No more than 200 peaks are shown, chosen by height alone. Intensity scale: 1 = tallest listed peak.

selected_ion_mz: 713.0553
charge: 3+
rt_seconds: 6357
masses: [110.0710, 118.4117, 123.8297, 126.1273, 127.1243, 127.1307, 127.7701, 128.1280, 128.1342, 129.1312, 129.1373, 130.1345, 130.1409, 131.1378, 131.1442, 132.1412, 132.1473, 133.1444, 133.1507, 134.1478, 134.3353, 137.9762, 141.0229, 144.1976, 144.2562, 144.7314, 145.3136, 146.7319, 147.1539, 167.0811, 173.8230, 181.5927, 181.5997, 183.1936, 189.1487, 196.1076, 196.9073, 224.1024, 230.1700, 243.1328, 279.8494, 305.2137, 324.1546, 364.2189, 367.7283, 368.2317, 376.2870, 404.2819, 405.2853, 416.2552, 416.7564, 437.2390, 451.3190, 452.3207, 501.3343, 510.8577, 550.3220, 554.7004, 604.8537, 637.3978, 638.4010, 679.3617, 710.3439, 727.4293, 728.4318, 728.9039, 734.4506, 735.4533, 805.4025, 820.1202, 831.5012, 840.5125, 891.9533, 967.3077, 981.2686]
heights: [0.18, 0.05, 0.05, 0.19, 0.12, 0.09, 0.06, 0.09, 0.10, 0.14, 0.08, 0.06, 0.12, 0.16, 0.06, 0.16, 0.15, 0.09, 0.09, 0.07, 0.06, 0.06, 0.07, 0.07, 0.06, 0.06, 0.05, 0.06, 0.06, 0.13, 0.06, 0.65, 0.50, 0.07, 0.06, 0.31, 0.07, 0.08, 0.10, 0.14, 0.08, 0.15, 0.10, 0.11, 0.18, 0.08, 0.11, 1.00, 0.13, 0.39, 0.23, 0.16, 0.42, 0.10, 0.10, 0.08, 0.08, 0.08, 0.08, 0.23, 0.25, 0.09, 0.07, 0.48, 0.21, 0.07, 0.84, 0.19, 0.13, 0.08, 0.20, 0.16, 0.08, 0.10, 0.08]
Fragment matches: y1 +K(tmtpro) at 451.3190; y2 +W at 637.3978; y3 +P at 734.4506; y3++ at 367.7283; y4 +P at 831.5012; y4++ at 416.2552; b1 +(tmtpro)-V at 404.2819; b2 +P at 501.3343; b4 +PE at 727.4293; b5 +L at 840.5125; a1 at 376.2870; int. EL at 243.1328; int. PPE at 324.1546; int. PPEL at 437.2390; int. PPELL at 550.3220; int. PPELLE at 679.3617; whole tag at 305.2137; reporter ion at 126.1273; reporter ion at 127.1243; reporter ion at 127.1307; reporter ion at 128.1280; reporter ion at 128.1342; reporter ion at 129.1312; reporter ion at 129.1373; reporter ion at 130.1345; reporter ion at 130.1409; reporter ion at 131.1378; reporter ion at 131.1442; reporter ion at 132.1412; reporter ion at 132.1473; reporter ion at 133.1444; reporter ion at 133.1507; reporter ion at 134.1478; y3++ isotope at 368.2317; b1 isotope at 405.2853; y4++ isotope at 416.7564; y1 isotope at 452.3207; b4 isotope at 728.4318; y3 isotope at 735.4533
Sequence: (tmtpro)-VPPELLEGS(ph)PPWK(tmtpro)
Chance of being right: 99%
Precursor error: -3.6 ppm; Explained intensity: 64%; Backbone bonds with an ion: 8 of 12; Taxon: Mus musculus

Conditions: Sampled organism(s): Mus musculus. Experimental condition: strain: Collaborative Cross strains (mixed in multiplex); material: heart; treatment: fasted 6 hours; extract: Fe-NTA phosphopeptide enrichment; multiplexed samples: male and female mice of 58 Collaborative Cross strains plus pooled reference. Proteins were proteolysed with trypsin. Ion dissociation was performed by HCD.